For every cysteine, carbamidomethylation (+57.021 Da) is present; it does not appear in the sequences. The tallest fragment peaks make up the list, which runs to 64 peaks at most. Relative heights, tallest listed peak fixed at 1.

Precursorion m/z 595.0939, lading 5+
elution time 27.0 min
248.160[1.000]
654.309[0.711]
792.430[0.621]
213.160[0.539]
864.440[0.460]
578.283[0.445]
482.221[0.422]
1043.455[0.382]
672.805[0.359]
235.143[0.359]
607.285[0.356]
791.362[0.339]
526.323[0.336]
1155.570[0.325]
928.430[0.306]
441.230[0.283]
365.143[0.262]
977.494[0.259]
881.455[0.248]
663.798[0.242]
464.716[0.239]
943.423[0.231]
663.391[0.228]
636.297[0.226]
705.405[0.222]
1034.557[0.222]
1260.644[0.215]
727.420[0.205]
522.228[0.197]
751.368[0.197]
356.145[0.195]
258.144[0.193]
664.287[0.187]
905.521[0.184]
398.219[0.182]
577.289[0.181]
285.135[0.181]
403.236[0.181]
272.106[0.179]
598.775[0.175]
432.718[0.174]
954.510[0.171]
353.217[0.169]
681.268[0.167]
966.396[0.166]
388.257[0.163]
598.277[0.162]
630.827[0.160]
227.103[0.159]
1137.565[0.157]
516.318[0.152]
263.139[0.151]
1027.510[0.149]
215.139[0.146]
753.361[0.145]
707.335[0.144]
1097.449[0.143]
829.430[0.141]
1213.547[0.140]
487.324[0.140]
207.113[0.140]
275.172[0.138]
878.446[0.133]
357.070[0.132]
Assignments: 248.160 y2 +TK, 654.309 y5 +QYD, 791.362 y6 +H, 928.430 y7 +H, 464.716 y7(2+), 1043.455 y8 +N(deam), 522.228 y8(2+), 1213.547 y10 +GI, 607.285 y10(2+), 672.805 y11(2+) +M, 213.160 b2 +VI, 1155.570 b11, 578.283 b11(2+), 636.297 y5-H2O, 598.277 y10-H2O(2+), 598.775 y10-NH3(2+), 663.798 y11-H2O(2+), 664.287 y11-NH3(2+), 1137.565 b11-H2O, 235.143 internal-YV-CO, 263.139 internal-YV
Candidates, best first:
1. VIMSAPPKDDTPIYVMGIN(deam)HHQYDTK, strong, 90%
Chemical formula: C132H203N33O41S2; Monoisotopic mass: 2970.4256 Da; Mass error: +2.5 ppm; Explained intensity: 44%; Bond coverage: 9 of 25; Protein: Glyceraldehyde-3-phosphate dehydrogenase (PF3D7_1462800, Q8IKK7); Protein positions: 119-144; Protein's organism: Plasmodium falciparum

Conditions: The biological material was derived from Plasmodium falciparum 3D7. The protein sample was treated with trypsin for digestion. Instrument: Q Exactive HF; fragmentation: HCD.